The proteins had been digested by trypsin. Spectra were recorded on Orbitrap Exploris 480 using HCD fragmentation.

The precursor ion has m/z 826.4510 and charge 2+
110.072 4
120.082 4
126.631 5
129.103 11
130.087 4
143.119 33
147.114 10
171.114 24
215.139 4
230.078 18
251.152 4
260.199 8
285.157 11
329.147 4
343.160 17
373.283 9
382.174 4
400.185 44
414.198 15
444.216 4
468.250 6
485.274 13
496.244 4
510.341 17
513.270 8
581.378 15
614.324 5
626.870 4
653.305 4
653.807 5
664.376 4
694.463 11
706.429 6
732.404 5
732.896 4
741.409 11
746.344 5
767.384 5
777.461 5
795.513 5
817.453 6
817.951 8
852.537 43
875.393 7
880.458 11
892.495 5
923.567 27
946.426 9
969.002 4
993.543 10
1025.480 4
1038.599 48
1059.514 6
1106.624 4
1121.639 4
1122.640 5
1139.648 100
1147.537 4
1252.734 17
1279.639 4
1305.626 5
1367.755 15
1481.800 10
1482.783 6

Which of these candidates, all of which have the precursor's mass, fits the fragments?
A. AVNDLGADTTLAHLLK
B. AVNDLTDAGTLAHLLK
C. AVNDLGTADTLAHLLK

B

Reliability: high, 90%
Peak labels: [(147.114, "y1"), (260.199, "y2"), (373.283, "y3"), (510.341, "y4"), (581.378, "y5"), (694.463, "y6"), (795.513, "y7"), (852.537, "y8"), (923.567, "y9"), (1038.599, "y10"), (1139.648, "y11"), (1252.734, "y12"), (626.870, "y12^2"), (1367.755, "y13"), (1481.800, "y14"), (741.409, "y14^2"), (171.114, "b2"), (285.157, "b3"), (400.185, "b4"), (513.270, "b5"), (614.324, "b6"), (1279.639, "b13"), (129.103, "y1-H2O"), (130.087, "y1-NH3"), (1121.639, "y11-H2O"), (732.404, "y14-H2O^2"), (732.896, "y14-NH3^2"), (382.174, "b4-H2O"), (496.244, "b5-NH3"), (143.119, "a2"), (485.274, "a5"), (817.453, "prec-H2O^2"), (817.951, "prec-NH3^2"), (215.139, "internal LT"), (230.078, "internal ND"), (251.152, "internal HL"), (329.147, "internal VND"), (343.160, "internal NDL"), (110.072, "H immonium"), (1122.640, "y11-H2O M+1")]